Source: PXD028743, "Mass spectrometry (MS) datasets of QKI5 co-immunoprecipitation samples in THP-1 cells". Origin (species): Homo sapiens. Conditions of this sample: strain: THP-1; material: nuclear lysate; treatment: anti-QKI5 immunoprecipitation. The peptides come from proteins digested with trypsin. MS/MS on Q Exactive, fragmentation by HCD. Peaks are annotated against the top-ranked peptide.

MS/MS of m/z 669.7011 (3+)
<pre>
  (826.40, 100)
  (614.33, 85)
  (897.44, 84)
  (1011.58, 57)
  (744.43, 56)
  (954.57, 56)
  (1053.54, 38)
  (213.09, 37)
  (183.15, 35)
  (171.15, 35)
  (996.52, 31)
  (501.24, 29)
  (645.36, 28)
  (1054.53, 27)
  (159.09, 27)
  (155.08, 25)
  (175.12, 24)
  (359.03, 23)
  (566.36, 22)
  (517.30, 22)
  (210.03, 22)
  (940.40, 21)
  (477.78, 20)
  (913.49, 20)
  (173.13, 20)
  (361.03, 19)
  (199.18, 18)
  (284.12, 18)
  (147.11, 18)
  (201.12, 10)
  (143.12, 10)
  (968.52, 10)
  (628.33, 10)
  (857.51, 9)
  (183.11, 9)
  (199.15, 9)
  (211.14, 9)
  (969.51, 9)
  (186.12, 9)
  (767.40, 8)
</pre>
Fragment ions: 147.11 = y1 | 155.08 = internal-GP | 183.15 = internal-LP-28 | 211.14 = internal-LP | 213.09 = internal-PD | 284.12 = internal-PDA | 477.78 = y8(2+) | 501.24 = b4 | 517.30 = y4 | 614.33 = b5 | 628.33 = y5-17 | 645.36 = y5 | 744.43 = y6 | 826.40 = b7 | 857.51 = y7 | 897.44 = b8 | 954.57 = y8 | 968.52 = a9 | 996.52 = b9 | 1011.58 = y9 | 1053.54 = b10
Top hit: [+57.0215]-RSAELPDAVGPIVQLQEK
How sure: low, 50%
Close rivals: RSAE[+57.0215]LPDAVGPIVQLQEK, very low, 20%
Neutral mass: 2006.081 Da